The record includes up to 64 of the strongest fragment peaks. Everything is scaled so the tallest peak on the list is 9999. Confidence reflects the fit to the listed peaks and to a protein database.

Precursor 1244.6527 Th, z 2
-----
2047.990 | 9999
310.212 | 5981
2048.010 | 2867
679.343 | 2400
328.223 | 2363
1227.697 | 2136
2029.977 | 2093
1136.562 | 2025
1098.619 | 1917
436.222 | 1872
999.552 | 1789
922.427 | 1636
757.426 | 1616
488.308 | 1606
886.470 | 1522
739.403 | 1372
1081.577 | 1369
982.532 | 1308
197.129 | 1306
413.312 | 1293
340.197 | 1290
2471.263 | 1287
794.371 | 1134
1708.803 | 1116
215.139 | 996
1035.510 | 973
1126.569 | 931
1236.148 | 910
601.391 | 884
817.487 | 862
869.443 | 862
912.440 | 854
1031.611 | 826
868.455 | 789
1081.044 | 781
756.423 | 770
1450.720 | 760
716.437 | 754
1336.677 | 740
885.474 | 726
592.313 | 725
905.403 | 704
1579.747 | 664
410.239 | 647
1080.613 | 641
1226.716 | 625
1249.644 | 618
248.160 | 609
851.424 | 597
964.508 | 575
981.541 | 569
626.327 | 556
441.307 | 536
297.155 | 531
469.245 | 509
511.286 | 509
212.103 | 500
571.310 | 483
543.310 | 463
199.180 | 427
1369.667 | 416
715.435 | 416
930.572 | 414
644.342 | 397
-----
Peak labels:
* 248.160 = y2+ +TK
* 436.222 = y4+ +GM
* 592.313 = y6+ +GV
* 679.343 = y7+ +S
* 794.371 = y8+ +D
* 922.427 = y9+ +Q
* 1035.510 = y10+ +I
* 1136.562 = y11+ +T
* 1249.644 = y12+ +L
* 1336.677 = y13+ +S
* 1450.720 = y14+ +N
* 1708.803 = y16+ +EE
* 2047.990 = y19+ +PNK
* 1081.044 = y20++ +I
* 215.139 = b2+ +IT
* 328.223 = b3+ +L
* 441.307 = b4+ +I
* 905.403 = y9-NH3+
* 2029.977 = y19-H2O+
* 197.129 = b2-H2O+
* 310.212 = b3-H2O+
* 413.312 = a4+
* 1236.148 = precursor-NH3++
* 212.103 = internal PN
* 340.197 = internal PNK
Best candidate: ITLIPNKEENSLTIQDSGVGMTK
ID confidence: 99%
Molecular formula: C106H182N28O38S; Precursor mass error: +0.7 ppm; Share of listed intensity explained: 54%; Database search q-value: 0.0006; Observed mass: 2487.291 Da; Residues whose order the peaks leave open: I1-T2, P5-K7, G18-V19, G20-M21, T22-K23

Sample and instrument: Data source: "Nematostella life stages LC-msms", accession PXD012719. Taxon: Nematostella vectensis. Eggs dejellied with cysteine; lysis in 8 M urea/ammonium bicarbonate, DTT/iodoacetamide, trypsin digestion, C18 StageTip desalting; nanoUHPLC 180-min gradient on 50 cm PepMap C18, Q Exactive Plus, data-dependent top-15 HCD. For digestion, trypsin was used. These are deconvoluted peaks, so an ion of higher charge, the precursor included, can appear at its 1+ m/z.